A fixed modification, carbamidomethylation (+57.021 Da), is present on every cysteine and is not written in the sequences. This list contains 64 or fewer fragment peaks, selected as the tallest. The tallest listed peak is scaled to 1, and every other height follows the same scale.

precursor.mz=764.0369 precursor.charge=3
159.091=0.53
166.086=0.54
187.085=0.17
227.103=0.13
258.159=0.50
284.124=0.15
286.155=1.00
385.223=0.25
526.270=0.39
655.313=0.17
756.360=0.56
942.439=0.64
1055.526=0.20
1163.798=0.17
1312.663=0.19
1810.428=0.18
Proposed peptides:
* VWVM[+15.9949]PEGYGSLLWTEANHGK (confidence 90%)
Mass error: +0.0 ppm | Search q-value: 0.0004
Peak labels: imm. W 159.09; internal PE 227.10; a2 258.16; internal PEG 284.12; b2 286.16; b3 385.22; y5 526.27; y6 655.31; y7 756.36; y8 942.44; y9 1055.53; y12 1312.66

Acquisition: The sample: organism: Trichodesmium; material: colonies of mixed morphology; setting: open ocean surface, subtropical Atlantic; extract: SDS protein extract, tryptic digest. Proteins were subjected to digestion with trypsin. What were the spectra measured on? Q Exactive HF.